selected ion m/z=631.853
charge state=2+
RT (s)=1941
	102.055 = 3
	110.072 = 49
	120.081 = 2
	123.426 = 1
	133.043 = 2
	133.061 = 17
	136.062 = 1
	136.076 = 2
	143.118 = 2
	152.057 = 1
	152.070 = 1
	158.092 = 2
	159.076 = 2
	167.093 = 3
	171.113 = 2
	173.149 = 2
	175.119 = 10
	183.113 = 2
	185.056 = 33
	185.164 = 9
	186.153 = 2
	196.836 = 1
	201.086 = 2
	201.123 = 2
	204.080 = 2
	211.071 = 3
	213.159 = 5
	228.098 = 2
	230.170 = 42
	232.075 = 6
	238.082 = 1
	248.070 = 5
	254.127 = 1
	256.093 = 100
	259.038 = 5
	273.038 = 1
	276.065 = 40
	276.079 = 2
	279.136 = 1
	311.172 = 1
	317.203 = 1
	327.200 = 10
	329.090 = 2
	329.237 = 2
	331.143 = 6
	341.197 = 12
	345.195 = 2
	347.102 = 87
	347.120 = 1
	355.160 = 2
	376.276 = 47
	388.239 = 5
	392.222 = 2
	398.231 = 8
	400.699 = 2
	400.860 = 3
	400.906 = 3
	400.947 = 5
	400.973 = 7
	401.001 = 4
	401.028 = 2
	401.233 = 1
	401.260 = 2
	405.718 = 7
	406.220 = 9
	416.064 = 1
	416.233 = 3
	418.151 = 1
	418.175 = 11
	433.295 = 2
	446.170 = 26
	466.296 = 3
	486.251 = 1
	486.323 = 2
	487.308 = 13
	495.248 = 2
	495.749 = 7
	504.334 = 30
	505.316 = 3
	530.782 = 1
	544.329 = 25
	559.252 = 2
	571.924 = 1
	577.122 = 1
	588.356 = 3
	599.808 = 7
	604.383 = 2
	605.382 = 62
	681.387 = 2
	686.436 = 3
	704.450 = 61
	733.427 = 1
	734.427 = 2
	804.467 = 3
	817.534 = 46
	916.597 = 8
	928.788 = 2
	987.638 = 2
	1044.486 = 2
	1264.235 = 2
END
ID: DC(cam)AVIVTQK(tmt)
Probability: 0.99
Next best: none in contention
Modifications: carbamidomethylation on C2 and a TMT 6/10/11-plex tag on K9 | Formula: C51[13C]4H96N13[15N]O17S | Share of listed intensity explained: 56% | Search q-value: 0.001 | Protein: Proteasome subunit alpha type-6 (Psma6, P60901) | Protein positions: 46-54 | Precursor neutral mass: 1261.691 Da
Assigned peaks: 133.043: imm C(cam); 143.118: int(AV-CO); 171.113: int(AV); 183.113: int(VT-H2O); 185.164: int(VI-CO); 201.123: int(VT); 204.080: int(C(cam)A-CO); 213.159: int(VI); 230.170: tag ion; 232.075: int(C(cam)A); 248.070: a2; 276.065: b2; 329.090: b3-H2O; 331.143: int(C(cam)AV); 347.102: b3; 376.276: y1; 418.175: a4; 446.170: b4; 486.323: y2-H2O; 487.308: y2-NH3; 504.334: y2; 559.252: b5; 588.356: y3-NH3; 605.382: y3; 686.436: y4-H2O; 704.450: y4; 817.534: y5; 916.597: y6; 987.638: y7

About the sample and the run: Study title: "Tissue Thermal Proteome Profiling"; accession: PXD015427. Taxon: Rattus norvegicus. Peptides were generated by digestion with trypsin. Which instrument and fragmentation? Q Exactive and HCD.